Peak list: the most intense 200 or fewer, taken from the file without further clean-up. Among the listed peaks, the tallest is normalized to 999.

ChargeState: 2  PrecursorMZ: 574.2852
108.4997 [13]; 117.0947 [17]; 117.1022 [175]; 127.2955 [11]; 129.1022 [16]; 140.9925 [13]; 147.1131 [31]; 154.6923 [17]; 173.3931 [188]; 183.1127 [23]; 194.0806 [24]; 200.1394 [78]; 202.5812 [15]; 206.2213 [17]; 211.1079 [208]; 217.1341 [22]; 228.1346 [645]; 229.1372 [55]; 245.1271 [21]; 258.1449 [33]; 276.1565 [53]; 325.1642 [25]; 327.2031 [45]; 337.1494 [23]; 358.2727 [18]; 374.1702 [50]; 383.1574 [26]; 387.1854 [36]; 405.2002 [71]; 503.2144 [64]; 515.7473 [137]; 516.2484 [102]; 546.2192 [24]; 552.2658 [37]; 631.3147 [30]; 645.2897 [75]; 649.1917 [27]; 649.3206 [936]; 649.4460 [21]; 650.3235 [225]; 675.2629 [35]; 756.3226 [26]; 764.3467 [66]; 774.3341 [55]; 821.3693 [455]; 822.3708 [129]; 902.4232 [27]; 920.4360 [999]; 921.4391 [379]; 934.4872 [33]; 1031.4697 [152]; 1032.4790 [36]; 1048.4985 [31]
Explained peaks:
y1 +K 147.1131
y2 +E 276.1565
y3 +E 405.2002
y4 +F 552.2658
y5 +P 649.3206
y5^2 325.1642
y6 +D 764.3467
y7 +G 821.3693
y8 +V 920.4360
y9 +Q 1048.4985
b2 +VQ 228.1346
b3 +V 327.2031
y1-18 129.1022
y2-18 258.1449
y3-18 387.1854
y5-18 631.3147
y8-18 902.4232
y9-17 1031.4697
y9-18^2 515.7473
b2-17 211.1079
a2 200.1394
PF-28 internal 217.1341
PF internal 245.1271
PFE internal 374.1702
PFEE internal 503.2144
b2 13C 229.1372
y9-18^2 13C 516.2484
y5 13C 650.3235
y7 13C 822.3708
y8 13C 921.4391
y9-17 13C 1032.4790
Putative peptide: VQVGDPFEEK (firm, 99%)
PTMs: none
Calculated monoisotopic mass: 1146.5557 Da
Share of listed intensity explained: 86%
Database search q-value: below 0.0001
Source protein: Phosphoribosylformylglycinamidine synthase subunit PurL (purL, A0A0D8FVE9)
Neutral mass: 1146.556 Da
Peptide ends: one end was not made by the enzyme
Stretches of unproven order: none

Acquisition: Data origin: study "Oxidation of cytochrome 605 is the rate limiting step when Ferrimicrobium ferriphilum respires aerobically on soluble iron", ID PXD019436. The origin of the sample is Ferrimicrobium acidiphilum DSM 19497. Recorded for this sample: run type: fraction series; strain: DSM 19497; material: cells; fraction: basic reverse phase fraction 04. Proteins were subjected to digestion with trypsin. How were the spectra acquired? On Orbitrap Fusion, using HCD.